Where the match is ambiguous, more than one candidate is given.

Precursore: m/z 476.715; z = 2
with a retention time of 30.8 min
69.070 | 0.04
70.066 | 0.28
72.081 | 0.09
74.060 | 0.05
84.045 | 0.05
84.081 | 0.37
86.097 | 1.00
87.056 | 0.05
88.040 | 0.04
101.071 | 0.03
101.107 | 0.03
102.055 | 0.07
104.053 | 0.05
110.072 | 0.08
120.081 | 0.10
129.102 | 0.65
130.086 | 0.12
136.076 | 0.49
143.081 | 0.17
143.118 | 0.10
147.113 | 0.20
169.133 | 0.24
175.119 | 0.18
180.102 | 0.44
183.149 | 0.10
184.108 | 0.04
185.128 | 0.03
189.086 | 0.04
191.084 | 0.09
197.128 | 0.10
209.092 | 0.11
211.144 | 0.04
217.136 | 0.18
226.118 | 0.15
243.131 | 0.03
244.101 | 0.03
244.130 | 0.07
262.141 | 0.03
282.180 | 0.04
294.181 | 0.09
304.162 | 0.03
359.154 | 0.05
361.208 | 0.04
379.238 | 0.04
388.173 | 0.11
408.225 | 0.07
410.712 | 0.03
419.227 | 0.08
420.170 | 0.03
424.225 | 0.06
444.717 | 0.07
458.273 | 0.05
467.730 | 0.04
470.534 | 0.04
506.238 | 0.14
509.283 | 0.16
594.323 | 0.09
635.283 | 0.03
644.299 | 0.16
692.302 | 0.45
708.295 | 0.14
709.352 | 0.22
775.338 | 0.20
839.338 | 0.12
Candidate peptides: {"IM[+15.9949]GEAMER": "95%"}
Elemental formula: C37H65N11O14S2
Calculated monoisotopic mass: 951.4154 Da
Intensity explained: 31%
Cleavages seen: 6 of 7
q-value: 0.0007
Protein: Threonine--tRNA ligase 1, cytoplasmic (Tars1, Q9D0R2)
Location: 159-166
Taxon: Mus musculus
Order not fixed by the main ion series: A5-M6
Fragment matches:
69.070 | 0.04 <none>
70.066 | 0.28 <none>
72.081 | 0.09 <none>
74.060 | 0.05 <none>
84.045 | 0.05 <imm E-H2O>
84.081 | 0.37 <none>
86.097 | 1.00 <imm L/I>
87.056 | 0.05 <none>
88.040 | 0.04 <none>
101.071 | 0.03 <none>
101.107 | 0.03 <none>
102.055 | 0.07 <imm E>
104.053 | 0.05 <imm M>
110.072 | 0.08 <none>
120.081 | 0.10 <none>
129.102 | 0.65 <none>
130.086 | 0.12 <none>
136.076 | 0.49 <none>
143.081 | 0.17 <none>
143.118 | 0.10 <none>
147.113 | 0.20 <none>
169.133 | 0.24 <none>
175.119 | 0.18 <y1>
180.102 | 0.44 <none>
183.149 | 0.10 <none>
184.108 | 0.04 <none>
185.128 | 0.03 <none>
189.086 | 0.04 <none>
191.084 | 0.09 <none>
197.128 | 0.10 <b2-CH4SO>
209.092 | 0.11 <none>
211.144 | 0.04 <none>
217.136 | 0.18 <none>
226.118 | 0.15 <none>
243.131 | 0.03 <none>
244.101 | 0.03 <none>
244.130 | 0.07 <none>
262.141 | 0.03 <none>
282.180 | 0.04 <none>
294.181 | 0.09 <none>
304.162 | 0.03 <y2>
359.154 | 0.05 <none>
361.208 | 0.04 <none>
379.238 | 0.04 <none>
388.173 | 0.11 <y7-CH4SO++>
408.225 | 0.07 <none>
410.712 | 0.03 <none>
419.227 | 0.08 <none>
420.170 | 0.03 <y7++>
424.225 | 0.06 <none>
444.717 | 0.07 <p-CH4SO++>
458.273 | 0.05 <none>
467.730 | 0.04 <none>
470.534 | 0.04 <none>
506.238 | 0.14 <y4>
509.283 | 0.16 <none>
594.323 | 0.09 <none>
635.283 | 0.03 <y5>
644.299 | 0.16 <none>
692.302 | 0.45 <y6>
708.295 | 0.14 <none>
709.352 | 0.22 <none>
775.338 | 0.20 <y7-CH4SO>
839.338 | 0.12 <y7>

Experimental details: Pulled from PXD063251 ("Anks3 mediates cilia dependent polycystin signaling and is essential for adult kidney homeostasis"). The sample was taken from Mus musculus. Anti-Anks3 immunoprecipitation with Protein G magnetic beads; SDS-PAGE, 75 kDa band excised, in-gel reduction, alkylation and trypsin digestion; nanoACQUITY C18 nanoLC, Orbitrap HCD MS/MS, label-free quantitation, triplicate injections. Sample details: strain: Pkd1 flox/flox; Pax8rtTA; TetOCre; material: primary kidney cell culture; extract: anti-Anks3 immunoprecipitate, 75 kDa gel band. Proteolysis was carried out with trypsin. The instrument was Q Exactive Plus.